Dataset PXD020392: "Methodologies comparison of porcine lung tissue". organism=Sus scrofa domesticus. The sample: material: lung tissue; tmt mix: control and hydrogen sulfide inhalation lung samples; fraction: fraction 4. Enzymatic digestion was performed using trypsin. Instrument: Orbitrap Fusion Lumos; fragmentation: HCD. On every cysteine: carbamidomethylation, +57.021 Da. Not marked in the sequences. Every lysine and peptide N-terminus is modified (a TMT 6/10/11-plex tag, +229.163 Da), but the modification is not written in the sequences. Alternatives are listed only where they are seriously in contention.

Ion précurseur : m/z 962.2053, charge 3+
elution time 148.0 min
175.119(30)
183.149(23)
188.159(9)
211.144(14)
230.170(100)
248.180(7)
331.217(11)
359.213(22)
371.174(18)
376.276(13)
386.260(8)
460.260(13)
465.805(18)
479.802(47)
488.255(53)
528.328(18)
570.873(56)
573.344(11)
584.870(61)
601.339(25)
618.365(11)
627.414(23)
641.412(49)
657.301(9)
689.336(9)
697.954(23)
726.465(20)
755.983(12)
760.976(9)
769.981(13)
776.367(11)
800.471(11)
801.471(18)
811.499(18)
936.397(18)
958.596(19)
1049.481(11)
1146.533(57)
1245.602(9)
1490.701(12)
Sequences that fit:
1) EEIKPILLGSTVPLCSAQWER: high
Mods: only the fixed ones | Matched intensity: 80% | Protein: carnitine O-palmitoyltransferase (CPT1A, A0A0B8RVZ5) | Position in protein: 289-309
Identified fragments: 175.119 = y1, 183.149 = int. PI-CO, 211.144 = int. PI, 230.170 = tag ion, 331.217 = a1, 359.213 = b1, 371.174 = int. PLC, 460.260 = a2, 479.802 = b4^2, 488.255 = b2, 528.328 = b5^2, 573.344 = a3, 584.870 = b6^2, 601.339 = b3, 641.412 = b7^2, 657.301 = int. PLCSAQ, 689.336 = y5, 697.954 = b8^2, 726.465 = b9^2, 760.976 = b10-H2O^2, 769.981 = b10^2, 776.367 = y6, 811.499 = b11-H2O^2, 936.397 = y7, 958.596 = b4, 1049.481 = y8, 1146.533 = y9, 1245.602 = y10, 1490.701 = y13